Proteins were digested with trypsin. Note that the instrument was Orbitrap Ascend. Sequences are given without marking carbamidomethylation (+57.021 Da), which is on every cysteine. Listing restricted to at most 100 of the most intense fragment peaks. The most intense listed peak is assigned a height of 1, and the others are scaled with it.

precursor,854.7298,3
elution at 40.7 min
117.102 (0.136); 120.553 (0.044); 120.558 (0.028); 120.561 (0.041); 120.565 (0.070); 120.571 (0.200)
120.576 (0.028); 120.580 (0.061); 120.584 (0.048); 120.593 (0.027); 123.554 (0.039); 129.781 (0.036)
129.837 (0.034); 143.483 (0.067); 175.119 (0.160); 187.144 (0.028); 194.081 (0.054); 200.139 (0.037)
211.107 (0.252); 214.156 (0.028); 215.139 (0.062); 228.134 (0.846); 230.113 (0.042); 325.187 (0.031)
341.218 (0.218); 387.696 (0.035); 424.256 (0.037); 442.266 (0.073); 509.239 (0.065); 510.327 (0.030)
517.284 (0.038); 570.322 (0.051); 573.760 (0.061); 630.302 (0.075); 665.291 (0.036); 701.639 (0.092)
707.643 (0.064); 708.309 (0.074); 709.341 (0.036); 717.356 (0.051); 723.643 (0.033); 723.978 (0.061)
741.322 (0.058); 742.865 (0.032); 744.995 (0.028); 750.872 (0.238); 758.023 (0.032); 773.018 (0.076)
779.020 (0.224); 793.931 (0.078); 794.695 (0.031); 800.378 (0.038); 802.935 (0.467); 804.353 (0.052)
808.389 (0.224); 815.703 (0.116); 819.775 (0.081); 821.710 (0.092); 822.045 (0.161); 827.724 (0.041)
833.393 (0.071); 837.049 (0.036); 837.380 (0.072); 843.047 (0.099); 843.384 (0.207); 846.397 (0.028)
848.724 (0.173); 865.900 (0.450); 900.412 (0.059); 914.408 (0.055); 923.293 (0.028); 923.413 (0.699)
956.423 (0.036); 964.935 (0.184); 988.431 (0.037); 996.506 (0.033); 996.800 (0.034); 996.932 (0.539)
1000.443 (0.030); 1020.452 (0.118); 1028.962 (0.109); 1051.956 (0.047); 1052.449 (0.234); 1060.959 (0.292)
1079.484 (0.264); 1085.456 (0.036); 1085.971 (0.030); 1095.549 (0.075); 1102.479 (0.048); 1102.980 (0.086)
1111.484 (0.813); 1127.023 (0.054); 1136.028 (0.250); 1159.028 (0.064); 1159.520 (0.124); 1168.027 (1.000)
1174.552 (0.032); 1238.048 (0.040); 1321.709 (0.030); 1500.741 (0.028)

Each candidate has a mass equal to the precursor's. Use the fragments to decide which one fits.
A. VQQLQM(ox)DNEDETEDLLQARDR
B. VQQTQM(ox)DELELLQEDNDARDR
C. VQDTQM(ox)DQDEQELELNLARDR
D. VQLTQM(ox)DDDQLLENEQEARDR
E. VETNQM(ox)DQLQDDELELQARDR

(D)
In terms of matched b and y ions, the counts are 5 for A, 4 for B, 4 for C, 20 for D and 2 for E.

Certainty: 0.99
Fragment matches: y1 175.119, internal-LT-28 187.144, a2 200.139, b2-17 211.107, internal-LT 215.139, b2 228.134, internal-TQ 230.113, b3 341.218, y6(2+) 387.696, b4-18 424.256, b4 442.266, y8(2+) 509.239, y4 517.284, b5 570.322, y9(2+) 573.760, y10(2+) 630.302, b6 717.356, y18(3+) 741.322, y12(2+) 750.872, y19(3+) 779.020, y13(2+) 808.389, y20(3+) 821.710, y20(3+) isotope 822.045, p-64(3+) 833.393, p-18(3+) 848.724, y14(2+) 865.900, y15-18(2+) 914.408, y15(2+) 923.413, y16-64(2+) 964.935, y16(2+) 996.932, y8-17 1000.443, y17-64(2+) 1028.962, y17-18(2+) 1051.956, y17-17(2+) 1052.449, y17(2+) 1060.959, y18-64(2+) 1079.484, y18-18(2+) 1102.479, y18-17(2+) 1102.980, y18(2+) 1111.484, y19-64(2+) 1136.028, y19-18(2+) 1159.028, y19-17(2+) 1159.520, y19(2+) 1168.027, y12 1500.741